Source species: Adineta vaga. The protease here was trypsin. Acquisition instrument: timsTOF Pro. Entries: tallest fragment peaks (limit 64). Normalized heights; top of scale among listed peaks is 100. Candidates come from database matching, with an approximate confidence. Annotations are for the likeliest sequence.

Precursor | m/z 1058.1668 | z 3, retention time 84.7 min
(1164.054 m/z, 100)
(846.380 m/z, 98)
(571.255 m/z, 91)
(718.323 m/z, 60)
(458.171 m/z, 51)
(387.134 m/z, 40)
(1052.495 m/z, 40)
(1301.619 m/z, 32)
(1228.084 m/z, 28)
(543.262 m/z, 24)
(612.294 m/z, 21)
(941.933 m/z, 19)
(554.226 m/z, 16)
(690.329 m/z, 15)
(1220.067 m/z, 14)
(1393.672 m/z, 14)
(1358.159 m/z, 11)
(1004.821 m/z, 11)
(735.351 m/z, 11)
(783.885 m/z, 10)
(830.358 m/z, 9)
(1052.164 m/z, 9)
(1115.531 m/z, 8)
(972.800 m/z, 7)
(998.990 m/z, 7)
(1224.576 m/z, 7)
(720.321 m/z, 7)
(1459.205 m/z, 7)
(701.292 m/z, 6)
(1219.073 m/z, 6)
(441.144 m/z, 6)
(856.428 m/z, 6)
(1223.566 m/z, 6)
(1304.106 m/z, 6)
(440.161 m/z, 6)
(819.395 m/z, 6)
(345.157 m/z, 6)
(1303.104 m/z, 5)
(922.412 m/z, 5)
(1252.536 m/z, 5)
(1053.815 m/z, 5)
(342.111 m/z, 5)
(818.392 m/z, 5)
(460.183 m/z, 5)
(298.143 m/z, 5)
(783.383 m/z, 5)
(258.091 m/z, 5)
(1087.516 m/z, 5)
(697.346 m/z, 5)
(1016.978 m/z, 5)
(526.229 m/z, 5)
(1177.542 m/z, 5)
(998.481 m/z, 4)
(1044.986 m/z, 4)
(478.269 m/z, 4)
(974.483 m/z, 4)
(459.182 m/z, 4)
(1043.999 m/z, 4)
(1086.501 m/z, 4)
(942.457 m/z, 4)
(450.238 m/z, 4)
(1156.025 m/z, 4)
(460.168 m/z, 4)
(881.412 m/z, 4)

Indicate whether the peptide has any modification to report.
Yes, list carbamidomethylation on C1.

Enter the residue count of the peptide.
It contains 28 residues.

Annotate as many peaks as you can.
* 258.091 = b2
* 387.134 = b3
* 440.161 = b4-H2O
* 458.171 = b4
* 478.269 = y4
* 543.262 = a5
* 571.255 = b5
* 612.294 = y10^2
* 690.329 = a6
* 697.346 = y12^2
* 718.323 = b6
* 783.383 = y14^2
* 818.392 = a7
* 846.380 = b7
* 856.428 = y7
* 941.933 = y17^2
* 998.481 = y18^2
* 998.990 = y18^2 isotope
* 1004.821 = y27^3
* 1043.999 = b19^2
* 1052.164 = precursor-H2O^3
* 1052.495 = precursor-NH3^3
* 1086.501 = y9
* 1115.531 = y20^2
* 1164.054 = y21^2
* 1177.542 = b10
* 1219.073 = y22-H2O^2
* 1223.566 = y10
* 1224.576 = y10 isotope
* 1228.084 = y22^2
* 1301.619 = y23^2
* 1358.159 = y24^2
* 1393.672 = y12

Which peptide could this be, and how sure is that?
C[Carbamidomethyl]PEALFQPSFLGMETAGIHETTYNSIMK
Conf.: 99%